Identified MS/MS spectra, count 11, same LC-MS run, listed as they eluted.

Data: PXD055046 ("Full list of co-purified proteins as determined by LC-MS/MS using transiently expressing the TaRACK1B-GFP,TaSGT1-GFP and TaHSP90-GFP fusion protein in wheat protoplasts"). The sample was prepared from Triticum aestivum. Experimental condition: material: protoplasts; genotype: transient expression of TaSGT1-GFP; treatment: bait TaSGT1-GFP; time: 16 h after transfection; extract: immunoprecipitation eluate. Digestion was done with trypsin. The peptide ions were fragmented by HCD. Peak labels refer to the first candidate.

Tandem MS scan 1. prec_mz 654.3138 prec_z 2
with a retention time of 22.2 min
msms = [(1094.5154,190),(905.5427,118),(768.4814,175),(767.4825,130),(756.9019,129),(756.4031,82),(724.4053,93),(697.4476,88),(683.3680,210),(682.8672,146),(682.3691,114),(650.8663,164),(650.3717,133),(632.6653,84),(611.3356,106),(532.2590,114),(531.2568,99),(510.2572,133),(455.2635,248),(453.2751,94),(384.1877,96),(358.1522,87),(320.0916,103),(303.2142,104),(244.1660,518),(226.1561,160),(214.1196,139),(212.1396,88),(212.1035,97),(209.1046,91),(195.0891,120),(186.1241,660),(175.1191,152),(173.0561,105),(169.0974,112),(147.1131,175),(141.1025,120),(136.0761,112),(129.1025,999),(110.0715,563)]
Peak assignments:
129.10  y1-H2O
136.08  Imm-Y
147.11  y1
186.12  a2
214.12  b2
510.26  y4
1094.52  y11
Call: NVGGDANAVYEAK (90%)
Modifications: none | Molecular formula: C55H86N16O21 | Theoretical neutral mass: 1306.6153 Da | Error: -1.8 ppm | Cleavages seen: 3 of 12 | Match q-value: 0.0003

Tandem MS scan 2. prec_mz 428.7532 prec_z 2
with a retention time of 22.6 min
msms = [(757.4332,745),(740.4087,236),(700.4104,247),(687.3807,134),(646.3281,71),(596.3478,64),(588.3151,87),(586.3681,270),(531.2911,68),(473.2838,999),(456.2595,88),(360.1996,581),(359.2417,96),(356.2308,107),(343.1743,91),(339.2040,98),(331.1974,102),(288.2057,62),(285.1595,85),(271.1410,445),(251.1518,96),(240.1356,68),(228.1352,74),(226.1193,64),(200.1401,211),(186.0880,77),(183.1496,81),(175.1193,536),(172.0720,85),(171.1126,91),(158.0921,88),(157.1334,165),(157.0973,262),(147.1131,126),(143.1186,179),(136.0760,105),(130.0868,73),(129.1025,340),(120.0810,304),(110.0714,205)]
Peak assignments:
129.10  a2
143.12  internal LG-CO
157.10  b2
158.09  y1-NH3
171.11  internal LG
172.07  internal GN
175.12  y1
186.09  internal GQ
200.14  internal NI-CO
228.14  internal NI
271.14  b3
343.17  y3-NH3
360.20  y3
456.26  y4-NH3
473.28  y4
586.37  y5
700.41  y6
740.41  y7-NH3
757.43  y7
Call: VGNILGQR (99%)
Modifications: none | Molecular formula: C36H65N13O11 | Theoretical neutral mass: 855.4926 Da | Error: -0.9 ppm | Cleavages seen: 6 of 7 | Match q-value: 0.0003

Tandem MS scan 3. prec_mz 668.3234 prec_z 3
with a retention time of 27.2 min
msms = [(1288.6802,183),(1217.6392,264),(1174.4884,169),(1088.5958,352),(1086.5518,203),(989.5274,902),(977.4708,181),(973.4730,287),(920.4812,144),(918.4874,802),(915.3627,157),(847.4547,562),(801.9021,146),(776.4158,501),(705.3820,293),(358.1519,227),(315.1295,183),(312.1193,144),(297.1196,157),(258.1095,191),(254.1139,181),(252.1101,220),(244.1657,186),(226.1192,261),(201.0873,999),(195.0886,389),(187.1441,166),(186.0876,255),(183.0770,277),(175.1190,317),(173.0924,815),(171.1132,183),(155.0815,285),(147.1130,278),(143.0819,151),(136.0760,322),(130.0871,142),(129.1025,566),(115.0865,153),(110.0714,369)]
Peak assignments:
115.09  internal AA-CO
129.10  y1-H2O
130.09  y1-NH3
143.08  internal AA
147.11  y1
171.11  internal VA
173.09  a2
183.08  b2-H2O
186.09  internal GQ
201.09  b2
254.11  b3-H2O
258.11  internal QE
297.12  internal EGQ-H2O
315.13  internal EGQ
705.38  y6
776.42  y7
801.90  y16++
847.45  y8
915.36  b9
918.49  y9
989.53  y10
1088.60  y11
1217.64  y12
1288.68  y13
Call: EAAEGQEAEVAAAATEEAKK (99%)
Modifications: none | Molecular formula: C82H135N23O35 | Theoretical neutral mass: 2001.9491 Da | Error: -0.4 ppm | Cleavages seen: 11 of 19 | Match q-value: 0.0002

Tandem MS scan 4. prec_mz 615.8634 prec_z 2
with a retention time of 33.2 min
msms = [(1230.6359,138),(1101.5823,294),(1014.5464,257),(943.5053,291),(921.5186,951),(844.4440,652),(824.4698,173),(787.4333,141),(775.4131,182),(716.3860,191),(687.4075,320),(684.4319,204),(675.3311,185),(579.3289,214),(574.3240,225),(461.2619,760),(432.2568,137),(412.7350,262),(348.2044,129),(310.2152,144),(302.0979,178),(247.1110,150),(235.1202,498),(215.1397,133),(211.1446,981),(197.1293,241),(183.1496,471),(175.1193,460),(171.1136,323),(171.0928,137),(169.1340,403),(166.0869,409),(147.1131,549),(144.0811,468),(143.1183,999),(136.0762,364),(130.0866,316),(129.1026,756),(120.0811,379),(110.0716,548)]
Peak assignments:
110.07  Imm-H
129.10  y1-H2O
130.09  y1-NH3
147.11  y1
183.15  a2
211.14  b2
310.22  b3
348.20  internal PHI
412.74  y7++
461.26  y8++
574.32  y5
687.41  y6
824.47  y7
921.52  y8
Call: LPVPHIIQADK (99%)
Modifications: none | Molecular formula: C57H95N15O15 | Theoretical neutral mass: 1229.7132 Da | Error: -0.8 ppm | Cleavages seen: 6 of 10 | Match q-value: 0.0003

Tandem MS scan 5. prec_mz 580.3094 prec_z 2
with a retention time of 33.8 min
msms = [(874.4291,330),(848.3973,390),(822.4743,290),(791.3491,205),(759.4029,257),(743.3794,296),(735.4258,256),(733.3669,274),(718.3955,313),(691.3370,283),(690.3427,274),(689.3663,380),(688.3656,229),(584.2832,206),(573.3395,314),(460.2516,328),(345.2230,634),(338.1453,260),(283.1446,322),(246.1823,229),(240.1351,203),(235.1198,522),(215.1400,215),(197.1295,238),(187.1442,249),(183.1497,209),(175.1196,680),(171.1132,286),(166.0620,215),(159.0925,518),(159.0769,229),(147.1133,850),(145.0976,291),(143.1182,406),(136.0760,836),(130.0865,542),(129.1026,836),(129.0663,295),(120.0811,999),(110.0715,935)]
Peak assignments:
110.07  Imm-H
120.08  Imm-F
129.10  y1-H2O
130.09  y1-NH3
147.11  y1
338.15  b3
584.28  b5
822.47  y8
Call: [Acetyl]-ASHFVLSTGAK (90%)
Modifications: acetylation on the N-terminus | Molecular formula: C52H82N14O16 | Theoretical neutral mass: 1158.6033 Da | Error: +0.8 ppm | Cleavages seen: 3 of 10 | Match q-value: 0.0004

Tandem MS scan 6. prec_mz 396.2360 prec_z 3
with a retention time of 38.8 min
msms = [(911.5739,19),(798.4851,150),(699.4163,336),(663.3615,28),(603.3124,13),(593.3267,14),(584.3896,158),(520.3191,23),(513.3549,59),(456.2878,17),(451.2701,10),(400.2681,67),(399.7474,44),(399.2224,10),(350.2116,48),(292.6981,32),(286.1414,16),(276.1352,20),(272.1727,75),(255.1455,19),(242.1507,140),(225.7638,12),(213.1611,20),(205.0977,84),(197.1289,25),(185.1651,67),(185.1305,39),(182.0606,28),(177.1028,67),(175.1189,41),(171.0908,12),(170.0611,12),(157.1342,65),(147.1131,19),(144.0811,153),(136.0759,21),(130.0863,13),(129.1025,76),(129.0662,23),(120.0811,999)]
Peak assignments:
120.08  Imm-F
129.07  internal GA
157.13  internal AL-CO
175.12  y1
177.10  a2
185.13  internal AL
185.17  internal LV-CO
205.10  b2
213.16  internal LV
242.15  internal GAL
255.15  y2-NH3
272.17  y2
276.14  b3
286.14  internal VDA
292.70  y5++
350.21  y6++
399.22  internal ALVD
399.75  y7++
400.27  y3
456.29  y8++
513.35  y4
520.32  y10++
584.39  y5
603.31  b6
699.42  y6
798.49  y7
911.57  y8
Call: FGALVDALKPR (99%)
Modifications: none | Molecular formula: C55H91N15O14 | Theoretical neutral mass: 1185.6870 Da | Error: -0.7 ppm | Cleavages seen: 10 of 10 | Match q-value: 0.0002

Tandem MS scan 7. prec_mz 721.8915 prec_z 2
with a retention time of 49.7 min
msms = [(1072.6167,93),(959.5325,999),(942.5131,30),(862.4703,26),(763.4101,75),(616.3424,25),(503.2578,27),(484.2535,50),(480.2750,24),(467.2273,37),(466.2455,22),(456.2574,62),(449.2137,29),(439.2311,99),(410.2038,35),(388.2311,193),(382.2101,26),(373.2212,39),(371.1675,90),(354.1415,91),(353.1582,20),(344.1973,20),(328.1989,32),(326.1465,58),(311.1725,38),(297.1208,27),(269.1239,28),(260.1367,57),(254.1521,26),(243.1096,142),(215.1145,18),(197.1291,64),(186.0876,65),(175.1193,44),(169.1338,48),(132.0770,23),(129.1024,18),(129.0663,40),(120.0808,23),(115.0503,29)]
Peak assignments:
115.05  internal GG
120.08  Imm-F
129.07  b2
169.13  internal PV-CO
175.12  y1
186.09  b3
197.13  internal PV
215.11  a4
243.11  b4
344.20  internal PVF
353.16  b5-H2O
354.14  b5-NH3
371.17  b5
382.21  y7++
388.23  y4
456.26  a6
466.25  b6-H2O
467.23  b6-NH3
480.28  y9++
484.25  b6
503.26  y5
616.34  y6
763.41  y7
942.51  y9-NH3
959.53  y9
1072.62  y10
Call: GAGGQIPVFLDGGVR (99%)
Modifications: none | Molecular formula: C64H103N19O19 | Theoretical neutral mass: 1441.7678 Da | Error: +0.5 ppm | Cleavages seen: 10 of 14 | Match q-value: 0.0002

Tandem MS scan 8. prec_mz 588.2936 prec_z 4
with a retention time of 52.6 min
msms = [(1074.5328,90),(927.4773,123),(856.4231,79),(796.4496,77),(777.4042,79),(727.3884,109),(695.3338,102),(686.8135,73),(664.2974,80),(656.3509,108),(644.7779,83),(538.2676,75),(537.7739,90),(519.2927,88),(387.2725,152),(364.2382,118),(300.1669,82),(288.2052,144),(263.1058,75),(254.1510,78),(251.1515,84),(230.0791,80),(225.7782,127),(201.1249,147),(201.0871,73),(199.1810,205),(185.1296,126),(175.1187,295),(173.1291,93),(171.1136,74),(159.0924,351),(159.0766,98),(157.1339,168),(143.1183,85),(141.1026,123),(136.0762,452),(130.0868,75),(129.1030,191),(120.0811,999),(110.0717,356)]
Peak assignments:
110.07  Imm-H
120.08  Imm-F
136.08  Imm-Y
157.13  internal IA-CO
159.09  Imm-W
175.12  y1
185.13  internal IA
201.09  internal AE
519.29  y4
537.77  y9++
656.35  y5
664.30  b6
686.81  y11-NH3++
695.33  y11++
727.39  y6
856.42  y7
927.48  y8
1074.53  y9
Call: YQESGVIALWEFAEAHSEKR (90%)
Modifications: none | Molecular formula: C106H156N28O33 | Theoretical neutral mass: 2349.1390 Da | Error: +2.7 ppm | Cleavages seen: 9 of 19 | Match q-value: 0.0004

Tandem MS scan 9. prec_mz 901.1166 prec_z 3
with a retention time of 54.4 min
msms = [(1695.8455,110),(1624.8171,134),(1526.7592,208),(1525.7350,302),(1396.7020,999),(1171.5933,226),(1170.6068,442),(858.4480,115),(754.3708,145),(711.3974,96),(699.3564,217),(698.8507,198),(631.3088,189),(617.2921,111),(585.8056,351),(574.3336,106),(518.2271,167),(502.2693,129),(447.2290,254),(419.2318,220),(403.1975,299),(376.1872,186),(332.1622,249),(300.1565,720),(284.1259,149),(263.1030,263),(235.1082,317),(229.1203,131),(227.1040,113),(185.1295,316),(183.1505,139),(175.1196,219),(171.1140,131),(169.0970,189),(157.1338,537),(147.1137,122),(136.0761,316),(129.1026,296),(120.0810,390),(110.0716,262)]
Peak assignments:
110.07  Imm-H
120.08  Imm-F
136.08  Imm-Y
157.13  a2
169.10  internal PA
171.11  internal AV
175.12  y1
185.13  b2
227.10  internal EP
229.12  internal ID
235.11  internal AY
263.10  internal DF
284.13  internal DPA
300.16  b3
332.16  internal PAY
376.19  internal IDF
403.20  internal PAYA
419.23  a4
447.23  b4
502.27  internal PAYAV
574.33  y5
585.81  y10++
631.31  internal PAYAVE
698.85  y12++
699.36  y12++ M+1
711.40  y6
754.37  b7-H2O
1170.61  y10
1396.70  y12
1525.74  y13
1624.82  y14
1695.85  y15
Call: AIDFIDPAYAVEPEPSQFHSNVVR (99%)
Modifications: none | Molecular formula: C123H181N31O38 | Theoretical neutral mass: 2700.3184 Da | Error: +3.5 ppm | Cleavages seen: 11 of 23 | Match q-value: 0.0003

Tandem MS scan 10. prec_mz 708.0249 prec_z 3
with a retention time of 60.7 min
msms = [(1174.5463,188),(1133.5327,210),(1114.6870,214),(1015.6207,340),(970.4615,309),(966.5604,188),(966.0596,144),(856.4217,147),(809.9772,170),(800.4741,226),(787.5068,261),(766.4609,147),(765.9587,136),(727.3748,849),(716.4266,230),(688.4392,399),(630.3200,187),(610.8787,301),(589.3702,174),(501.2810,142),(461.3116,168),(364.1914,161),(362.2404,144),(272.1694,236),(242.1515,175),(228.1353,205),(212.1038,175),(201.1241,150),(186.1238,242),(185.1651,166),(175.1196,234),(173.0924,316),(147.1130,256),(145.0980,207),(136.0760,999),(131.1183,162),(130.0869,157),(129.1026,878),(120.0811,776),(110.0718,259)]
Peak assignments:
120.08  Imm-F
136.08  Imm-Y
145.10  a2
173.09  b2
175.12  y1
228.14  internal GLG
272.17  y2
364.19  y6++
501.28  y4
727.37  y6
856.42  y7
970.46  y8
1133.53  y9
Call: TAVMGLGFVLYNEPEQTPR (99%)
Modifications: none | Molecular formula: C95H148N24O29S | Theoretical neutral mass: 2121.0565 Da | Error: -1.7 ppm | Cleavages seen: 8 of 18 | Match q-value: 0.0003

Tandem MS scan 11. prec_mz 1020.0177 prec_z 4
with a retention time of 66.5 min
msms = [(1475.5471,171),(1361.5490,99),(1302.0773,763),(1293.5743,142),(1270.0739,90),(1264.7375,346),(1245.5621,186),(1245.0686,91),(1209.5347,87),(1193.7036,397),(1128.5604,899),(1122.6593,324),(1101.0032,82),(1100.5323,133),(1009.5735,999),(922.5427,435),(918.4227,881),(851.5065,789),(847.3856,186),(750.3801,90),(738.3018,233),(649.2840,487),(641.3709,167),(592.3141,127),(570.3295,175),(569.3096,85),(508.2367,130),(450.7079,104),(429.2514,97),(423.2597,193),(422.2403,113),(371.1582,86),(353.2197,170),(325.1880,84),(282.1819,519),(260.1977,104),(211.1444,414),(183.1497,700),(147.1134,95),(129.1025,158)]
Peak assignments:
129.10  y1-H2O
147.11  y1
183.15  internal PL-CO
211.14  internal PL
260.20  y2
282.18  internal APL
325.19  internal NPL
353.22  internal PLAA
371.16  internal PSAD
423.26  y3
429.25  internal PIAF
450.71  b8-H2O++
508.24  b9++
570.33  y4
592.31  internal PIAFY
641.37  y5
649.28  b5
847.39  b7
851.51  y7
918.42  b8
922.54  y8
1009.57  y9
1122.66  y10
1128.56  b10
1193.70  y11
1209.53  b22++
1245.07  b23++
1245.56  b23++ M+1
1264.74  y12
1293.57  b24-NH3++
1302.08  b24++
Call: KFEEDPTAPLPSADEDAKEEM[Oxidation]AANPLAAISAPIAFYIK (90%)
Modifications: oxidation on M21 | Molecular formula: C183H282N42O61S | Theoretical neutral mass: 4075.9976 Da | Error: +10.8 ppm | Cleavages seen: 19 of 37 | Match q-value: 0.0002